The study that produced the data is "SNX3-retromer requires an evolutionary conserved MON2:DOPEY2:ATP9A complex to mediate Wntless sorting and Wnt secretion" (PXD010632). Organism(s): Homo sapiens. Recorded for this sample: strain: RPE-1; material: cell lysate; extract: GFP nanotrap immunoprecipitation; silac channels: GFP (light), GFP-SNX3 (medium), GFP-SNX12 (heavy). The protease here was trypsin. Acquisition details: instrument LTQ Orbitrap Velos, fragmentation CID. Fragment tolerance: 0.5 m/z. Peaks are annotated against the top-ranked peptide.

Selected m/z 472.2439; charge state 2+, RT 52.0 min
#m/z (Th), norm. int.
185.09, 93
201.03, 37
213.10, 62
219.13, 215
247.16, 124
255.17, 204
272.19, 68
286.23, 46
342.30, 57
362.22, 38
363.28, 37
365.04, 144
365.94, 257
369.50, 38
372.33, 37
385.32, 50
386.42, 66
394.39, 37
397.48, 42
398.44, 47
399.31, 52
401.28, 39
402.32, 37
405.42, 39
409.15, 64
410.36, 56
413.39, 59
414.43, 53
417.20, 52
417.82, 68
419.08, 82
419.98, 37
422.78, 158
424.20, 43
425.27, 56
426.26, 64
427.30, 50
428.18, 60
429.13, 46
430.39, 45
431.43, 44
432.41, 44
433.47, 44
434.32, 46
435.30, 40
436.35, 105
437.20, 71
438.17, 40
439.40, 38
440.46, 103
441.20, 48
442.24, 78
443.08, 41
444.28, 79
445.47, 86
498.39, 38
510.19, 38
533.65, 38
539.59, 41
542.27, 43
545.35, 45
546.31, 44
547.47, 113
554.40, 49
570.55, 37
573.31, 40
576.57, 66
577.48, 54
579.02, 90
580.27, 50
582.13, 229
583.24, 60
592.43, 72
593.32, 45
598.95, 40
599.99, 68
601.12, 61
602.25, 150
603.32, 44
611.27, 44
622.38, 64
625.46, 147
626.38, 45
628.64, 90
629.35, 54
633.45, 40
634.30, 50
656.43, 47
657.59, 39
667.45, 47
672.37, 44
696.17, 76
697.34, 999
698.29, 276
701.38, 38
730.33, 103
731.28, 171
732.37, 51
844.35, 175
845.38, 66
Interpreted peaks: 365.04 -> y3, 582.13 -> y5, 697.34 -> y6, 844.35 -> y7, 422.78 -> y7++, 247.16 -> b2, 362.22 -> b3, 419.08 -> b4, 579.02 -> b5, 219.13 -> a2, 583.24 -> y5 iso1, 698.29 -> y6 iso1, 845.38 -> y7 iso1
Interpretation: VFDGC[Carbamidomethyl]PLK[Label:13C(6)15N(2)] - highly likely
Elemental formula: C36[13C]6H66N8[15N]2O12S
Intensity explained: 33%
Bonds covered: 5 of 7
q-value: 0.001
Source protein: Mitogen-activated protein kinase kinase kinase kinase 5 (MAP4K5, Q9Y4K4)
Measured neutral mass: 942.473 Da